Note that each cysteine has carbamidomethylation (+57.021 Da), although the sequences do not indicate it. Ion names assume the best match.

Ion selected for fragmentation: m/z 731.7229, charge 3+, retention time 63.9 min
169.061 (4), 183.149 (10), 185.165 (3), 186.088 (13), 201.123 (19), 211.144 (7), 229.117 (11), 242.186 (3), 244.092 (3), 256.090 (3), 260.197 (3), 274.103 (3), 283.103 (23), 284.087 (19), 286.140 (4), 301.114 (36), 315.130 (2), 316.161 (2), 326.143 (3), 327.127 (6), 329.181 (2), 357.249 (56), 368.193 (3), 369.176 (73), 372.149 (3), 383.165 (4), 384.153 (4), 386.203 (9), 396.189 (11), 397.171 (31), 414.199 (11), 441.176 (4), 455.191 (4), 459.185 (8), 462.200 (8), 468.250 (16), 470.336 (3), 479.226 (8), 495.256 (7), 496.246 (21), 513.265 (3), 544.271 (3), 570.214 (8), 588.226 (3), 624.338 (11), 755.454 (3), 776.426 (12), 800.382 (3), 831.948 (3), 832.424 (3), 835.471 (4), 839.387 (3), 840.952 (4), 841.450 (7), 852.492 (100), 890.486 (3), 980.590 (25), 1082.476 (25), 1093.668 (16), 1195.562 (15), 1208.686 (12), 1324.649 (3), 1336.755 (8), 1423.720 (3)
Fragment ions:
| m/z | ion |
|---|---|
| 260.197 | y2 +LK |
| 357.249 | y3 +P |
| 470.336 | y4 +L |
| 852.492 | y8 |
| 980.590 | y9 +K |
| 1093.668 | y10 +I |
| 1208.686 | y11 +D |
| 1336.755 | y13 +GA |
| 776.426 | y16^2 +SGA |
| 840.952 | y17^2 +E |
| 890.486 | y18^2 +V |
| 186.088 | b2 +QG |
| 301.114 | b3 +D |
| 414.199 | b4 +I |
| 513.265 | b5 +V |
| 242.186 | y2-H2O |
| 835.471 | y8-NH3 |
| 831.948 | y17-H2O^2 |
| 832.424 | y17-NH3^2 |
| 169.061 | b2-NH3 |
| 283.103 | b3-H2O |
| 284.087 | b3-NH3 |
| 396.189 | b4-H2O |
| 397.171 | b4-NH3 |
| 495.256 | b5-H2O |
| 496.246 | b5-NH3 |
| 839.387 | b9-H2O |
| 1082.476 | b12-H2O |
| 1195.562 | b13-H2O |
| 1324.649 | b14-NH3 |
| 386.203 | a4 |
| 183.149 | int. LP-CO |
| 201.123 | int. DI-CO |
| 211.144 | int. LP |
| 229.117 | int. DI |
| 244.092 | int. GAD |
| 274.103 | int. ESG |
| 286.140 | int. GDI |
| 315.130 | int. AGAD |
| 383.165 | int. PGNN |
| 841.450 | y17^2 13C |
Assignment: QGDIVESGAGADIKPGNNLPLK (prob. 99%)
Modified residues: none; Theoretical neutral mass: 2192.1437 Da; Explained intensity: 75%; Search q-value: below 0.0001; Source protein: 50S ribosomal protein L2 (rplB, A0ACD4B3S3); Residues: 113-134; Neutral mass: 2192.147 Da; Order not fixed by the main ion series: Q1-G2, S7-A9, G10-A11, P15-N18, L21-K22

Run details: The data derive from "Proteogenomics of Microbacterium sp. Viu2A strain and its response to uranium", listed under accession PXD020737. The sample originates from Microbacterium sp. Recorded for this sample: strain: Viu2A. Digestion was done with trypsin. Data were collected on Q Exactive HF.